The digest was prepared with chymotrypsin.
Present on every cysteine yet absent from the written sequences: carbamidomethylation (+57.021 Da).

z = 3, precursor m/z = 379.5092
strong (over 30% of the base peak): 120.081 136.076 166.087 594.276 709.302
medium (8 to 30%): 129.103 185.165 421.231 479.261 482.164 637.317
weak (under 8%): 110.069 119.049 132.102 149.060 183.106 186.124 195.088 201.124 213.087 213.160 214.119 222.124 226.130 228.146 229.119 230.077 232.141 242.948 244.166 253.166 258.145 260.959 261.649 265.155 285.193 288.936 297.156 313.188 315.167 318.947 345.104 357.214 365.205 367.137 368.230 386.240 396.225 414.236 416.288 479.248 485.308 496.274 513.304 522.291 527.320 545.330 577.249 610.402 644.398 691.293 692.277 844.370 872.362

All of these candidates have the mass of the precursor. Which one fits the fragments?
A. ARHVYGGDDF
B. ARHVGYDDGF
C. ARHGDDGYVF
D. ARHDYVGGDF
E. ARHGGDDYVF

E fits best. Matched b and y fragment ions: 4 for A, 4 for B, 7 for C, 4 for D and 9 for E.

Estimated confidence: 0.99
Marked peaks: 110.069 = H immonium | 120.081 = F immonium | 136.076 = Y immonium | 166.087 = y1 | 183.106 = b3 2+ | 195.088 = int. HG | 228.146 = b2 | 230.077 = int. GGD | 265.155 = y2 | 345.104 = int. GGDD | 365.205 = b3 | 367.137 = int. HGGD | 479.248 = b5 | 577.249 = b6-NH3 | 594.276 = b6 | 691.293 = b7-H2O | 692.277 = b7-NH3 | 709.302 = b7 | 844.370 = a8 | 872.362 = b8